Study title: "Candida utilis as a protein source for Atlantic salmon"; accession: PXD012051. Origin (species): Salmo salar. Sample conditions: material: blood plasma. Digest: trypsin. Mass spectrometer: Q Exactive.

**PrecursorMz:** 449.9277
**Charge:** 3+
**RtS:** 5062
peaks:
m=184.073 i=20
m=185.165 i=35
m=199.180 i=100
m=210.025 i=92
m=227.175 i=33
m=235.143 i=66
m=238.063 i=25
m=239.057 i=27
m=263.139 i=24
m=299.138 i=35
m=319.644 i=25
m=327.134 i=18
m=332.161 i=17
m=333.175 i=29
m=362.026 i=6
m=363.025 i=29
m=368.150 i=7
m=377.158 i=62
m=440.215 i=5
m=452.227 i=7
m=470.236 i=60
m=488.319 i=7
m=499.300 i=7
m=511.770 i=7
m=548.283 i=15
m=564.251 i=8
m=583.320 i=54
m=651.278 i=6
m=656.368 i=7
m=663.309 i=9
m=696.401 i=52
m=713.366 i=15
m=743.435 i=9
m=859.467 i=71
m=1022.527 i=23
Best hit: LLVYYILHGEK
Reliability: 99%
Alternative assignments: none found
Modified residues: none
Molecular formula: C66H102N14O16
Error: +1.1 ppm
Matched intensity: 58%
Backbone bonds with an ion: 7 of 10
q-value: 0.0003
From protein: Complement C5 isoform X1 (c5, A0A1S3PRG9)
Residues: 544-554
Residues whose order the peaks leave open: G9-K11
Explained peaks: a2 199.18, b2 227.18, internal VY-CO 235.14, internal VY 263.14, internal YY-CO 299.14, internal YY 327.13, y3 333.18, internal YYI 440.22, y4-H2O 452.23, y4 470.24, b8-H2O++ 499.30, y8++ 511.77, y5 583.32, y6 696.40, y7 859.47, y8 1022.53